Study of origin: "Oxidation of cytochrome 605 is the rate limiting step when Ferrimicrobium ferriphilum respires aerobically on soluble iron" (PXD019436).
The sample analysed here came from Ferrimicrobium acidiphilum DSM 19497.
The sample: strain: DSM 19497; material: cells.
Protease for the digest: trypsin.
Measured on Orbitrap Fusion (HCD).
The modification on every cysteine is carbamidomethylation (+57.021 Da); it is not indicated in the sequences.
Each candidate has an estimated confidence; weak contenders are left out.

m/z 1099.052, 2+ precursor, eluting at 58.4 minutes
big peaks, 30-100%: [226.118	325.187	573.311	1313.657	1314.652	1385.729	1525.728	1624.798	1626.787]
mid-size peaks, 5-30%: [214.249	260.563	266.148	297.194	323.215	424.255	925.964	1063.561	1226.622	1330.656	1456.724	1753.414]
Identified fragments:
| m/z | ion |
|---|---|
| 573.31 | y6 |
| 1063.56 | b9 |
| 1226.62 | b10 +Y |
| 1313.66 | b11 +S |
| 1525.73 | b13 +PD |
| 1624.80 | b14 +V |
| 226.12 | int. PAG |
| 325.19 | int. VPAG |
| 424.26 | int. PAGVV |
| 1314.65 | b11 isotope |
Proposed sequence: GFLVRPTYEYSPDVPAGVVM (90%)
Monoisotopic mass: 2196.0925 Da
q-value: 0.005
Taxon: Ferrimicrobium acidiphilum
Specificity: one end was not made by the enzyme